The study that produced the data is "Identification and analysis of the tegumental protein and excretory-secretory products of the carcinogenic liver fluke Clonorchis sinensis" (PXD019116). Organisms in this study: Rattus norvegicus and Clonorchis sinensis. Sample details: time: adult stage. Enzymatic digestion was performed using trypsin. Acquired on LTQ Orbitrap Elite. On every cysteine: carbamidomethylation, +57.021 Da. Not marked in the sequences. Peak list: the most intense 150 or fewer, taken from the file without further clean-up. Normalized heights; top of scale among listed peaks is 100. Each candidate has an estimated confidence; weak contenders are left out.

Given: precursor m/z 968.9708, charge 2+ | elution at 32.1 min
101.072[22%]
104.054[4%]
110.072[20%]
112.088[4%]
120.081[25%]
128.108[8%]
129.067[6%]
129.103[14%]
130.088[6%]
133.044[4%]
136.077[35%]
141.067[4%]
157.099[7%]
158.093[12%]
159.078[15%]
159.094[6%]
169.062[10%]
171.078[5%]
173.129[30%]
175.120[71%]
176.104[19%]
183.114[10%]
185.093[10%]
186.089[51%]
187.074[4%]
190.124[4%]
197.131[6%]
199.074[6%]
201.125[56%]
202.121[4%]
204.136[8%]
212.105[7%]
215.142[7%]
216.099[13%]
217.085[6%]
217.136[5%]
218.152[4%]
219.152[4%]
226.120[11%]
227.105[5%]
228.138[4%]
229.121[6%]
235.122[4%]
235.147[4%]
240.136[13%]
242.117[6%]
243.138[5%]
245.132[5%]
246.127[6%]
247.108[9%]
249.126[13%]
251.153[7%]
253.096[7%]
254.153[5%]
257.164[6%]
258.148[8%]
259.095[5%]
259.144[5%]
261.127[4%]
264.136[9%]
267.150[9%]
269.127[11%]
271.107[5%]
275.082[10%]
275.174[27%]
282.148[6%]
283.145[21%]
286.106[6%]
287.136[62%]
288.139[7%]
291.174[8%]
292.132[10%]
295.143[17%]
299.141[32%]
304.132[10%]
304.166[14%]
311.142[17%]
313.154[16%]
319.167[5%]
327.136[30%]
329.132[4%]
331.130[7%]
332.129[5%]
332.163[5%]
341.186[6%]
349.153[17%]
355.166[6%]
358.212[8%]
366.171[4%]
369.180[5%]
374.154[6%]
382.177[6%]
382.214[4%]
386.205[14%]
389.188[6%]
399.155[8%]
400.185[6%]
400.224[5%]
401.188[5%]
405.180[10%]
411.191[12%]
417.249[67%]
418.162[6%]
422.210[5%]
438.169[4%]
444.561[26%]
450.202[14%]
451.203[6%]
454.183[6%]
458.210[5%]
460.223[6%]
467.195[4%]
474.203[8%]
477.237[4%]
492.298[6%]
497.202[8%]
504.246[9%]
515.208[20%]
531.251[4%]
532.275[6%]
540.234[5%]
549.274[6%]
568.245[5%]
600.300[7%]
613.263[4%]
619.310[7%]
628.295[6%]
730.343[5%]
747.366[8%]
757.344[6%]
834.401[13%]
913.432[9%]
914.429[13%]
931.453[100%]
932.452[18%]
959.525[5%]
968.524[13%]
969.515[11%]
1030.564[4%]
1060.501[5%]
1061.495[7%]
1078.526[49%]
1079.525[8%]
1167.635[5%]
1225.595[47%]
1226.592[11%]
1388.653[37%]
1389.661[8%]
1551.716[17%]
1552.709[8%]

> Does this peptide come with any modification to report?
The answer is no.

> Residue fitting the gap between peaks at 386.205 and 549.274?
The gap equals 163.069 and corresponds to tyrosine (Y), which has a residue mass of 163.063.

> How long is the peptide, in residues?
It contains 16 residues.

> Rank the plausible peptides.
VTGQYYFFPSQSDLER
Reliability: confident

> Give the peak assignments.
| m/z | ion |
|---|---|
| 175.120 | y1 +R |
| 304.166 | y2 +E |
| 417.249 | y3 +L |
| 532.275 | y4 +D |
| 619.310 | y5 +S |
| 747.366 | y6 +Q |
| 834.401 | y7 +S |
| 931.453 | y8 +P |
| 1078.526 | y9 +F |
| 1225.595 | y10 +F |
| 1388.653 | y11 +Y |
| 1551.716 | y12 +Y |
| 201.125 | b2 +VT |
| 258.148 | b3 +G |
| 386.205 | b4 +Q |
| 549.274 | b5 +Y |
| 158.093 | y1-NH3 |
| 287.136 | y2-NH3 |
| 400.224 | y3-NH3 |
| 730.343 | y6-NH3 |
| 913.432 | y8-H2O |
| 914.429 | y8-NH3 |
| 1060.501 | y9-H2O |
| 1061.495 | y9-NH3 |
| 183.114 | b2-H2O |
| 240.136 | b3-H2O |
| 369.180 | b4-NH3 |
| 531.251 | b5-H2O |
| 173.129 | a2 |
| 358.212 | a4 |
| 141.067 | internal TG-H2O |
| 157.099 | internal PS-CO |
| 159.078 | internal TG |
| 185.093 | internal PS |
| 186.089 | internal GQ |
| 215.142 | internal LE-CO |
| 216.099 | internal SQ |
| 217.136 | internal FP-CO |
| 229.121 | internal DL |
| 243.138 | internal LE |
| 245.132 | internal FP |
| 264.136 | internal QY-CO |
| 283.145 | internal YF-CO |
| 292.132 | internal QY |
| 295.143 | internal PSQ-H2O |
| 299.141 | internal YY-CO |
| 311.142 | internal YF |
| 313.154 | internal PSQ |
| 327.136 | internal YY |
| 332.163 | internal FPS |
| 349.153 | internal GQY |
| 400.185 | internal PSQS |
| 418.162 | internal SQSD |
| 450.202 | internal TGQY |
| 458.210 | internal YFF |
| 460.223 | internal FPSQ |
| 474.203 | internal YYF |
| 628.295 | internal PSQSDL |
| 101.072 | Imm-Q |
| 112.088 | Imm-R-NH3 |
| 120.081 | Imm-F |
| 136.077 | Imm-Y |
| 288.139 | y2-NH3 isotope |
| 451.203 | internal TGQY isotope |
| 932.452 | y8 isotope |
| 1079.525 | y9 isotope |
| 1226.592 | y10 isotope |
| 1389.661 | y11 isotope |
| 1552.709 | y12 isotope |